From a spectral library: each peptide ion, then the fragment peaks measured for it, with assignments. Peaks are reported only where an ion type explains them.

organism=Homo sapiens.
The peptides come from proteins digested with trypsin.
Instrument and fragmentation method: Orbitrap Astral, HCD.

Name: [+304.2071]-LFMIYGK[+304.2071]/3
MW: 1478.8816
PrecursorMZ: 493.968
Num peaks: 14
120.080 72 immonium F
136.075 967 immonium Y
277.153 52 IY internal
390.301 71 a1
418.298 136 b1
451.318 144 y1
508.341 999 y2
537.368 96 a2
565.364 630 b2
668.408 115 a3
671.406 432 y3
696.405 688 b3
781.497 81 a4
809.490 227 b4
Certainty: secure

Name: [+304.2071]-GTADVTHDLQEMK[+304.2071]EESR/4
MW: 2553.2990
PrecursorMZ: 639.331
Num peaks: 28
110.071 879 immonium H
175.119 124 y1
201.123 59 VT internal
239.113 60 TH internal
245.123 55 y2-NH3
253.092 123 HD internal
262.151 418 y2
305.214 144 cleaved tag
354.140 95 THD internal
391.195 67 y3
463.281 109 b2
520.234 105 y4
534.323 93 b3
542.293 107 y6++
551.277 484 b8++
562.350 144 K[+304.2071]E internal
569.286 301 y11+++
649.347 999 b4
670.844 129 y8++
727.384 423 y9++
748.416 356 b5
784.896 435 y10++
831.455 74 b6-H2O
849.463 224 b6
853.423 329 y11++
895.435 60 y12-NH3++
903.951 90 y12++
1038.009 66 y15-NH3++
Certainty: secure

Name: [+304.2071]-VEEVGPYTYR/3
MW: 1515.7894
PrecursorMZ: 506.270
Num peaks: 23
136.076 62 immonium Y
155.081 101 GP internal
175.118 244 y1
233.128 169 PY-CO internal
261.123 58 PY internal
305.216 130 cleaved tag
321.156 104 y2-NH3
350.177 171 y5++
376.289 73 a1
404.284 511 b1
422.202 59 y3-NH3
439.228 193 y3
533.324 839 b2
602.294 441 y4
634.377 145 a3
644.355 136 b3-H2O
662.369 999 b3
699.344 517 y5
733.441 153 a4
738.360 70 y6-H2O
756.366 752 y6
761.443 170 b4
855.447 130 y7
Certainty: secure

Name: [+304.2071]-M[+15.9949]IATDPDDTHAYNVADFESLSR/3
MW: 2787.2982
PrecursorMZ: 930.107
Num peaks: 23
110.071 999 immonium H
175.119 211 y1
358.209 191 y3-NH3
452.250 398 b1
462.265 467 y4
637.253 110 PDDTHA internal
673.419 207 b4-CH4SO
709.329 354 b10++
738.375 761 y6
754.869 147 y13++
788.448 741 b5-CH4SO
796.875 266 y14-NH3++
834.429 134 b5-H2O
852.454 367 b5
920.403 292 y16++
1023.506 113 y9
1115.552 182 b8-CH4SO
1137.554 193 y10
1179.561 165 b8
1300.620 403 y11
1371.658 500 y12
1592.722 119 y14-NH3
1839.813 138 y16
Certainty: secure